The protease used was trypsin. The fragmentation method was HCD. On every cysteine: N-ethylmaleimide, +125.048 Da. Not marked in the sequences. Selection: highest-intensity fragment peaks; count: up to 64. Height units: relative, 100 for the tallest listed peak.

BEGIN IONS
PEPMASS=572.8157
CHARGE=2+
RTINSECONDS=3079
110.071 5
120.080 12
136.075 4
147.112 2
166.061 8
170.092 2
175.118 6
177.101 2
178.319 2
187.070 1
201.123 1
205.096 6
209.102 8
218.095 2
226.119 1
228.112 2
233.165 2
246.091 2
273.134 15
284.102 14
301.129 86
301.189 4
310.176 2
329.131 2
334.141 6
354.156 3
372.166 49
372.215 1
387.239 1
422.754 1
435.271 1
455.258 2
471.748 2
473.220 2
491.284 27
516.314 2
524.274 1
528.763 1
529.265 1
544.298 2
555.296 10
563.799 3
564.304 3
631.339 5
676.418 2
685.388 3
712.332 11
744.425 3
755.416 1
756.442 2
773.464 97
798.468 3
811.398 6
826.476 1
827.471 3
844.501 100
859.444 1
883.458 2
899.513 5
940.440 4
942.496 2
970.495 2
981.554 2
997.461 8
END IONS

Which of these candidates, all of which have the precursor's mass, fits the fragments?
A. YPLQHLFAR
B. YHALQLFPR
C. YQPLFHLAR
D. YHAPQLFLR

D

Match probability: 0.99
Assigned peaks: y1 +R 175.12, y3 +FL 435.27, y5 +QL 676.42, y6 +P 773.46, y6^2 387.24, y7 +A 844.50, y7^2 422.75, y8 +H 981.55, y8^2 491.28, b2 +YH 301.13, b3 +A 372.17, y6-NH3 756.44, y7-NH3 827.47, b3-H2O 354.16, a2 273.13, prec-NH3^2 564.30, int HA 209.10, int PQ 226.12, imm(H) 110.07, imm(F) 120.08, imm(Y) 136.08
Likely co-fragmented peptide: FGEVGMDVYK, 2+, precursor 572.77. Ions: y1 147.11, b2 205.10, y2 310.18, b3 334.14, y4 524.27, y6 712.33, y7 811.40, y8 940.44, y9 997.46